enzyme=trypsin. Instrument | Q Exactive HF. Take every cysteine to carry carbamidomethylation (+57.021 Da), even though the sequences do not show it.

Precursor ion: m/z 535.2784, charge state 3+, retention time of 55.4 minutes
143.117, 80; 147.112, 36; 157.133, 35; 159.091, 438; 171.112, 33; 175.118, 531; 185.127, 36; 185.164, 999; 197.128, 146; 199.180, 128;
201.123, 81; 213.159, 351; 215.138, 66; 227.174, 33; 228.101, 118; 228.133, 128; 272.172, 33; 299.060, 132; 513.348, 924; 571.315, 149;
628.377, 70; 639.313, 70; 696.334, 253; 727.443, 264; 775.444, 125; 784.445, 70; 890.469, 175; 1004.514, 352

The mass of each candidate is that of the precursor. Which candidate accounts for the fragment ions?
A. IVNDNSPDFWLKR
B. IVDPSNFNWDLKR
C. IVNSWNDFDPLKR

IVNSWNDFDPLKR, candidate C.

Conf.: very high
Peaks accounted for:
159.091	imm(W)
175.118	y_1
185.164	a_2
213.159	b_2
513.348	y_4
628.377	y_5
639.313	y_10 2+
696.334	y_11 2+
775.444	y_6
890.469	y_7
1004.514	y_8